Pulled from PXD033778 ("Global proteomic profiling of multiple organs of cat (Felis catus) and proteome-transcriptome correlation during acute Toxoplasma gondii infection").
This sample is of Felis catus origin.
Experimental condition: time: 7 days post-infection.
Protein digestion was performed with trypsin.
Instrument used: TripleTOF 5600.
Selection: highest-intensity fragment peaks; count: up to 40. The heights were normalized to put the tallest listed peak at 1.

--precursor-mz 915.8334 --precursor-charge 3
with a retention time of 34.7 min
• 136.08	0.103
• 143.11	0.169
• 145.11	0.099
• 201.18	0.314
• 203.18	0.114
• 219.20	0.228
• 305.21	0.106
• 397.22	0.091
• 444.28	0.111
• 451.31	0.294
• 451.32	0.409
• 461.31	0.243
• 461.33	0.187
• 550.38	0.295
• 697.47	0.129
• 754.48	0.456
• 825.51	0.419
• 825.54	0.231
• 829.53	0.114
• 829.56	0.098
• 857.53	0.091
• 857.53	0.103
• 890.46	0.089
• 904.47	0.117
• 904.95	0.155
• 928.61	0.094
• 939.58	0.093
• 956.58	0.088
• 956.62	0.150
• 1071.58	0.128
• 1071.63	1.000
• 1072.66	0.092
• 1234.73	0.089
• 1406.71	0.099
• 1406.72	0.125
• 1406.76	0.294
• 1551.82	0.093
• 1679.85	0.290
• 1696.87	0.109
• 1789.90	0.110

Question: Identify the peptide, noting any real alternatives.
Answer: [+304.2054]-RPWLVDYGDSGEQIAGFVK[+304.2054], probability 99%

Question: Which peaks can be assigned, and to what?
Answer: 451.32 = y1 +K[+304.2054], 550.38 = y2 +V, 697.47 = y3 +F, 754.48 = y4 +G, 825.51 = y5 +A, 1789.90 = y14, 461.31 = b1 +[+304.2054]-R, 857.53 = b4 +PWL, 956.58 = b5 +V, 1071.63 = b6 +D, 1406.76 = b9 +YGD, 1679.85 = b12 +SGE, 939.58 = b5-NH3, 928.61 = a5, 136.08 = imm. Y, 305.21 = cleaved tag